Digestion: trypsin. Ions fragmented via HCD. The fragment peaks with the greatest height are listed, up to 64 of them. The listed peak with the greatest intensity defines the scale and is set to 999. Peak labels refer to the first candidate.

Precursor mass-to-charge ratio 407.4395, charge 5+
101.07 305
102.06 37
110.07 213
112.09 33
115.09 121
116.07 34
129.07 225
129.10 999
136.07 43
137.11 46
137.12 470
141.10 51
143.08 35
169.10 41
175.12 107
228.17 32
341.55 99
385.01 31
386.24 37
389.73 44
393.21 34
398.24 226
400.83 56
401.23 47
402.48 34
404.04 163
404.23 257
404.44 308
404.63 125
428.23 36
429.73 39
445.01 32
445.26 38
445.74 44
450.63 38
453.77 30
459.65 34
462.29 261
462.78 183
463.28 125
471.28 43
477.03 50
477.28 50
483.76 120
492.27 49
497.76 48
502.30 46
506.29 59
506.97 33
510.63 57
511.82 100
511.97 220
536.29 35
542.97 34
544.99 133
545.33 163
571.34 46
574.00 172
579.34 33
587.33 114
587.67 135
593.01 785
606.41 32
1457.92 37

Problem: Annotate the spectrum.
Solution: 175.12 y1, 502.30 y5, 398.24 y7^2+, 462.29 y8^2+, 511.82 y9^2+, 341.55 y9^3+, 511.97 y13^3+, 544.99 y14^3+, 574.00 y15^3+, 593.01 y16^3+, 506.29 b10^2+, 389.73 y7-NH3^2+, 453.77 y8-NH3^2+, 169.10 b2-NH3, 497.76 b10-NH3^2+, 404.04 p-NH3^5+, 110.07 imm H, 112.09 imm R-NH3, 404.23 p-NH3^5+ isotope, 545.33 y14^3+ isotope

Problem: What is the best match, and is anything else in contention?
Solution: KGAGSVFRAHVKHRKGAAR (confidence 99%)

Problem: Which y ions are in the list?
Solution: y1, y5, y7, y8, y9, y13, y14, y15 and y16.

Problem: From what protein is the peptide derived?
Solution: Large ribosomal subunit protein uL2 (RPL8, P62917), residues 10 to 28.

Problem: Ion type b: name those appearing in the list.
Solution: b10.

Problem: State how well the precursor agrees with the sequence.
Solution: -2.8 ppm, based on a calculated m/z of 407.4406.